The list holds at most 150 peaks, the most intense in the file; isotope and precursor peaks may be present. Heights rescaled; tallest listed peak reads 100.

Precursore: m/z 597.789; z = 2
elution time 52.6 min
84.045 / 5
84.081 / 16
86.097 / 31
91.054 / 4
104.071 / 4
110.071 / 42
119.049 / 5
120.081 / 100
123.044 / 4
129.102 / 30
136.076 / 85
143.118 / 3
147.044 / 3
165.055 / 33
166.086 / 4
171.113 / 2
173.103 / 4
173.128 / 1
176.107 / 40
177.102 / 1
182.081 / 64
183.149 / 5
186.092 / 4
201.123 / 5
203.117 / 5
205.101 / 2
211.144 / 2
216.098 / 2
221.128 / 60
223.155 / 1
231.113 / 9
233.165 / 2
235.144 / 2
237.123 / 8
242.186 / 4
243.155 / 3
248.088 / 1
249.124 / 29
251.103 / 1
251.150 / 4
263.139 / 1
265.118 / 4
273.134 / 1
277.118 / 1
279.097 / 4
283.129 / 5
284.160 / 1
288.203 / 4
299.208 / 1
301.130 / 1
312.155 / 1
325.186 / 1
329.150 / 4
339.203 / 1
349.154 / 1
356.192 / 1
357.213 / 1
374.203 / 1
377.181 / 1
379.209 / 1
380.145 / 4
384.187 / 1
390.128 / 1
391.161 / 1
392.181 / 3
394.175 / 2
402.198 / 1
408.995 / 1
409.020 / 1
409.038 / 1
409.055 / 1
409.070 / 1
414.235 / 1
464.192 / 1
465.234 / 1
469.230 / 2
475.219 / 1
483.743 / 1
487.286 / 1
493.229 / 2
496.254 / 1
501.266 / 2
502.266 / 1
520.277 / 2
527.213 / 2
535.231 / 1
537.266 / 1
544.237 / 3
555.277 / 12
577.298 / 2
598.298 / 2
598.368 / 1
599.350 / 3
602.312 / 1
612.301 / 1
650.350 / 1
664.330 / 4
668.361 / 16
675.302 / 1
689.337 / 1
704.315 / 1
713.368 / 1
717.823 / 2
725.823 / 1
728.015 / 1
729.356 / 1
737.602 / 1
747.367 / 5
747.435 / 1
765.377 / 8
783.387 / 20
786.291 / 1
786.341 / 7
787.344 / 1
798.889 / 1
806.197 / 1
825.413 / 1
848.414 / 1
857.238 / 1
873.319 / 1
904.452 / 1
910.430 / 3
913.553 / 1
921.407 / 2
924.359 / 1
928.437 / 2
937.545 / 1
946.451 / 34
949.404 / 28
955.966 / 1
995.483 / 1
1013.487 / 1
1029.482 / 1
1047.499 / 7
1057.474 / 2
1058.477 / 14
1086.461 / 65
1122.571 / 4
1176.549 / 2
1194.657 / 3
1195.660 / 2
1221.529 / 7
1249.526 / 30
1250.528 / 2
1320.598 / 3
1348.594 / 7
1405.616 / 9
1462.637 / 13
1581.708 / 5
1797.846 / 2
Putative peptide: FTYDLKGSTY (prob. 99%)
Mods: none; Elemental formula: C56H79N11O18; Share of listed intensity explained: 51%; Precursor neutral mass: 1193.563 Da; Order not fixed by the main ion series: K6-G7
Explained peaks: y1 = 182.081, y2 = 283.129, y5 = 555.277, y6 = 668.361, y7 = 783.387, y8 = 946.451, y9 = 1047.499, b2 = 249.124, b4 = 527.213, b7 = 825.413, b9 = 1013.487, y2-H2O = 265.118, y5-H2O = 537.266, y6-H2O = 650.350, y7-H2O = 765.377, y8-H2O = 928.437, y9-H2O = 1029.482, b2-H2O = 231.113, b3-H2O = 394.175, b9-H2O = 995.483, a2 = 221.128, a3 = 384.187, int(LK) = 242.186, int(YD-CO) = 251.103, int(YD) = 279.097, int(LKG) = 299.208, int(DLK) = 357.213, int(KGST) = 374.203, int(TYD) = 380.145, int(YDL) = 392.181, int(DLKG) = 414.235, int(TYDL) = 493.229, int(YDLK) = 520.277, immonium K-NH3 = 84.081, immonium L/I = 86.097, immonium F = 120.081, immonium Y = 136.076
Looks chimeric with: RYYSSEYHYVGGFY, 3+, precursor 597.60. Ions: y2 = 329.150, b6 = 786.341, b7 = 949.404, b8 = 1086.461, b9 = 1249.526, b10 = 1348.594, b11 = 1405.616, b12 = 1462.637

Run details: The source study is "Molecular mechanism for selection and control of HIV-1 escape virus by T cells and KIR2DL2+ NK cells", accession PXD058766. The study's record names Homo sapiens and Human immunodeficiency virus 1. Experimental condition: strain: CD4.221-C*12:02; material: B lymphoblastoid cells; treatment: HIV-1 NL4-3 PolV472A infection; genotype: virus Pol V472A mutant; time: 3 days post infection; extract: HLA class I peptides (W6/32 immunoprecipitation); fraction: odd fraction pool. Enzyme field: none; sample not digested. Note that the instrument was Q Exactive HF.